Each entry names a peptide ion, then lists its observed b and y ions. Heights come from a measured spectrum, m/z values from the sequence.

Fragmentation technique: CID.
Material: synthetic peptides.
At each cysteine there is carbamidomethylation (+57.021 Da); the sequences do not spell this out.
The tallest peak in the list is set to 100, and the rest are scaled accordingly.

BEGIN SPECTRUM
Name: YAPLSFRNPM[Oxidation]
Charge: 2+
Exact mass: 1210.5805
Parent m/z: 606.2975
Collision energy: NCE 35
[235.1077, 1] b2
[263.1060, 2] y2
[332.1605, 1] b3
[340.6629, 1] y5++
[377.1489, 1] y3
[384.1789, 1] y6++
[418.2267, 6] b7++
[440.7209, 1] y7++
[445.2445, 2] b4
[475.2481, 1] b8++
[489.2473, 100] y8++
[523.7745, 1] b9++
[524.7659, 2] y9++
[532.2766, 6] b5
[533.2501, 6] y4
[679.3450, 3] b6
[680.3185, 13] y5
[767.3505, 9] y6
[835.4461, 1] b7
[880.4346, 1] y7
[949.4890, 3] b8
[977.4873, 5] y8
[1046.5417, 1] b9
[1048.5244, 1] y9
END SPECTRUM

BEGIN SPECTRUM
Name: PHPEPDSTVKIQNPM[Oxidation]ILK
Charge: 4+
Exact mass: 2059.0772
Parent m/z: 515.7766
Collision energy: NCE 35
[147.1128, 1] y1
[187.1441, 1] y3++
[231.1108, 3] b4++
[235.1190, 32] b2
[260.1969, 4] y2
[279.6372, 7] b5++
[309.1882, 84] y5++
[332.1717, 1] b3
[337.1506, 44] b6++
[363.5172, 1] b10+++
[366.2097, 3] y6++
[373.2809, 5] y3
[380.6667, 19] b7++
[400.5775, 7] y10+++
[401.2119, 3] b11+++
[430.2390, 3] y7++
[431.1905, 8] b8++
[434.2601, 7] y11+++
[461.2143, 58] b4
[463.2708, 39] y12+++
[480.7247, 4] b9++
[481.9124, 12] b13+++
[486.7810, 2] y8++
[501.6131, 4] y13+++
[520.3163, 1] y4
[533.9640, 99] y14+++
[544.7722, 2] b10++
[550.8284, 28] y9++
[558.2671, 2] b5
[563.2751, 5] b15+++
[600.3627, 100] y10++
[601.3142, 33] b11++
[609.3291, 13] y16+++
[617.3691, 32] y5
[650.8865, 41] y11++
[655.0154, 2] y17+++
[665.3435, 14] b12++
[673.2940, 19] b6
[694.4025, 70] y12++
[722.3650, 44] b13++
[731.4120, 6] y6
[751.9160, 9] y13++
[760.3260, 4] b7
[800.4424, 5] y14++
[844.4091, 3] b15++
[859.4706, 1] y7
[861.3737, 1] b8
[900.9511, 1] b16++
[913.4901, 1] y16++
[960.4421, 1] b9
[972.5547, 1] y8
END SPECTRUM

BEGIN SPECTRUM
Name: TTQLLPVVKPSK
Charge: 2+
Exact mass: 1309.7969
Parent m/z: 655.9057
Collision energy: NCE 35
[203.1026, 1] b2
[234.1448, 1] y2
[329.2183, 1] y6++
[331.1612, 11] b3
[331.1976, 11] y3
[377.7447, 1] y7++
[434.2867, 1] y8++
[444.2453, 15] b4
[459.2926, 7] y4
[539.3370, 14] b10++
[554.8581, 10] y10++
[557.3293, 17] b5
[558.3610, 6] y5
[582.8530, 1] b11++
[605.3819, 4] y11++
[753.4505, 2] b7
[754.4822, 100] y7
[852.5189, 4] b8
[867.5662, 20] y8
[980.6139, 11] b9
[980.6503, 11] y9
[1077.6666, 1] b10
[1108.7089, 3] y10
[1164.6987, 1] b11
[1209.7566, 1] y11
END SPECTRUM

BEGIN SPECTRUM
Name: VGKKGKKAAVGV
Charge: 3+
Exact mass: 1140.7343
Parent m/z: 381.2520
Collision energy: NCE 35
[118.0863, 3] y1
[157.0972, 5] b2
[175.1077, 10] y2
[207.1472, 1] b4++
[274.1761, 1] y3
[285.1921, 4] b3
[299.7054, 1] b6++
[336.7238, 5] y7++
[345.2133, 1] y4
[363.7529, 5] b7++
[365.2345, 3] y8++
[399.2714, 3] b8++
[413.2871, 1] b4
[416.2504, 1] y5
[429.2820, 4] y9++
[434.7900, 12] b9++
[470.3085, 4] b5
[484.3242, 88] b10++
[493.3295, 7] y10++
[512.8349, 78] b11++
[521.8402, 100] y11++
[544.3453, 2] y6
[598.4035, 1] b6
[729.4617, 1] y8
[797.5356, 1] b8
[857.5567, 1] y9
END SPECTRUM

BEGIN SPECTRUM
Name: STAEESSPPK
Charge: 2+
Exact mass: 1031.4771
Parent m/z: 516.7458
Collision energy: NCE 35
[189.0870, 29] b2
[244.1656, 15] y2
[258.1448, 6] y5++
[260.1241, 5] b3
[341.2183, 100] y3
[387.1874, 2] y7++
[389.1667, 18] b4
[422.7060, 55] y8++
[428.2504, 30] y4
[473.2298, 27] y9++
[605.2413, 21] b6
[644.3250, 37] y6
[692.2733, 35] b7
[773.3676, 48] y7
[789.3261, 10] b8
[844.4047, 82] y8
[886.3788, 6] b9
END SPECTRUM

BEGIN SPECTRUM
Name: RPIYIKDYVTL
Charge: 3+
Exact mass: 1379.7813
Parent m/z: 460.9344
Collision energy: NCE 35
[132.1019, 3] y1
[184.1263, 1] b3++
[233.1496, 20] y2
[254.1611, 1] b2
[265.6579, 1] b4++
[322.2000, 2] b5++
[332.2180, 3] y3
[367.2452, 2] b3
[369.7053, 1] y6++
[386.2474, 5] b6++
[426.2473, 1] y7++
[443.7609, 7] b7++
[495.2813, 1] y4
[525.2925, 3] b8++
[530.3085, 3] b4
[564.3210, 3] y9++
[574.8268, 53] b9++
[610.3083, 1] y5
[625.3506, 100] b10++
[643.3926, 3] b5
[738.4033, 2] y6
[771.4875, 1] b6
[851.4873, 1] y7
END SPECTRUM

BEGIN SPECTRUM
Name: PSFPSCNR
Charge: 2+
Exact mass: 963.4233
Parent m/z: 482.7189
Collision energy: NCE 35
[175.1190, 1] y1
[185.0921, 11] b2
[268.6159, 1] y4++
[289.1619, 1] y2
[317.1423, 5] y5++
[332.1605, 16] b3
[390.6765, 31] y6++
[429.2133, 2] b4
[449.1925, 3] y3
[516.2453, 2] b5
[536.2245, 5] y4
[633.2773, 100] y5
[676.2759, 1] b6
[780.3458, 26] y6
[790.3188, 1] b7
[867.3777, 11] y7
END SPECTRUM

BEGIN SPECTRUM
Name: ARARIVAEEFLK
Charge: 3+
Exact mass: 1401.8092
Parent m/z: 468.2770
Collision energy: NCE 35
[147.1128, 5] y1
[150.0949, 1] b3++
[204.1363, 1] y3++
[228.1455, 3] b2
[260.1969, 2] y2
[268.6576, 1] y4++
[284.6875, 1] b5++
[299.1826, 1] b3
[333.1789, 1] y5++
[334.2217, 1] b6++
[368.6974, 1] y6++
[369.7403, 1] b7++
[407.2653, 6] y3
[418.2316, 1] y7++
[434.2616, 12] b8++
[455.2837, 1] b4
[474.7737, 1] y8++
[498.7829, 52] b9++
[536.3079, 3] y4
[552.8242, 1] y9++
[572.3171, 88] b10++
[588.3428, 3] y10++
[628.8591, 100] b11++
[665.3505, 1] y5
[666.3933, 1] y11++
[667.4362, 1] b6
[736.3876, 3] y6
[738.4733, 1] b7
[835.4560, 1] y7
[867.5159, 1] b8
[948.5400, 1] y8
[996.5585, 1] b9
[1143.6270, 1] b10
[1175.6783, 1] y10
END SPECTRUM

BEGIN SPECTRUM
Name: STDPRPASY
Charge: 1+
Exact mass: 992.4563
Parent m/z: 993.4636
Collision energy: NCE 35
[340.1503, 1] y3
[401.1667, 1] b4
[437.2031, 1] y4
[557.2678, 1] b5
[654.3206, 1] b6
[690.3569, 100] y6
[805.3839, 1] y7
[812.3897, 1] b8
END SPECTRUM

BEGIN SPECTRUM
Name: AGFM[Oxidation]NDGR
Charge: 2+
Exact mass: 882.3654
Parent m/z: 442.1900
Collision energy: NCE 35
[129.0659, 1] b2
[175.1190, 2] y1
[231.1088, 4] y4++
[232.1404, 27] y2
[276.1343, 7] b3
[304.6265, 4] y5++
[347.1674, 8] y3
[378.1607, 100] y6++
[406.6714, 43] y7++
[423.1697, 12] b4
[461.2103, 26] y4
[537.2126, 2] b5
[608.2457, 36] y5
[652.2396, 17] b6
[709.2610, 1] b7
[755.3141, 6] y6
[812.3356, 3] y7
END SPECTRUM

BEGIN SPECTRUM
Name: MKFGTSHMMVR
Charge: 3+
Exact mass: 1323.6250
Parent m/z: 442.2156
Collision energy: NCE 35
[130.5750, 2] b2++
[137.5973, 1] y2++
[232.6199, 1] b4++
[260.1427, 1] b2
[268.6378, 4] y4++
[326.6598, 1] b6++
[337.1673, 24] y5++
[380.6833, 7] y6++
[431.2071, 24] y7++
[464.2326, 7] b4
[526.2297, 10] b9++
[533.2521, 6] y9++
[536.2683, 52] y4
[565.2803, 2] b5
[575.7639, 6] b10++
[597.2996, 100] y10++
[652.3123, 3] b6
[673.3273, 18] y5
[760.3593, 7] y6
[789.3712, 3] b7
[861.4070, 2] y7
[918.4284, 2] y8
[920.4117, 1] b8
[1051.4521, 1] b9
[1065.4968, 1] y9
END SPECTRUM